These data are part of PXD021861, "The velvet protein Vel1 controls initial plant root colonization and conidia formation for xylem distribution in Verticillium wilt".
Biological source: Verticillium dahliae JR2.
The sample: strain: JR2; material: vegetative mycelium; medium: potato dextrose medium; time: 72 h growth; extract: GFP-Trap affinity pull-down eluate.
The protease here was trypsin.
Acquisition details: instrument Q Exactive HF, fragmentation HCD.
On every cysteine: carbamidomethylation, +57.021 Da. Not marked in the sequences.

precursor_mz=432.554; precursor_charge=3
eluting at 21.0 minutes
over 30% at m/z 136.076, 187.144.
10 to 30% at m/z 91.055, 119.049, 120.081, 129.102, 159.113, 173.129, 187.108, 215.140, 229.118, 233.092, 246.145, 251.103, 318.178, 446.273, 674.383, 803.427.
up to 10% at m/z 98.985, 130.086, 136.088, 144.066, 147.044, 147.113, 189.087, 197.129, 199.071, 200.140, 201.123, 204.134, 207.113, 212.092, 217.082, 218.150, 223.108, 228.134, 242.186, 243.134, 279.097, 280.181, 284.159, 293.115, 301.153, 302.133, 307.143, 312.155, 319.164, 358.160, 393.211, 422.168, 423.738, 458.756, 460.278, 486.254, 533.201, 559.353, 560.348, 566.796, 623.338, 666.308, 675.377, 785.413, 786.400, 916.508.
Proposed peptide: YDTLEDLKNGK (confidence 99%)
Theoretical neutral mass: 1294.6405 Da
Cleavages seen: 10 of 10
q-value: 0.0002
Protein: NmrA-like domain-containing protein (BJF96_g10301, A0AA44W7I1)
Protein positions: 233-243
Residues whose order the peaks leave open: none
Assigned peaks: 129.102 -> y1-18, 130.086 -> y1-17, 136.076 -> imm Y, 147.113 -> y1, 187.108 -> y2-17, 187.144 -> internal-TL-28, 189.087 -> internal-DT-28, 197.129 -> internal-TL-18, 199.071 -> internal-DT-18, 201.123 -> internal-DL-28, 204.134 -> y2, 215.140 -> internal-TL, 217.082 -> internal-DT, 229.118 -> internal-DL, 242.186 -> internal-LK, 243.134 -> internal-LE, 251.103 -> a2, 279.097 -> b2, 280.181 -> y5^2+, 301.153 -> y3-17, 318.178 -> y3, 358.160 -> internal-LED, 393.211 -> y7-18^2+, 446.273 -> y4, 458.756 -> y8^2+, 486.254 -> internal-EDLK, 559.353 -> y5, 566.796 -> y10^2+, 674.383 -> y6, 785.413 -> y7-18, 786.400 -> y7-17, 803.427 -> y7, 916.508 -> y8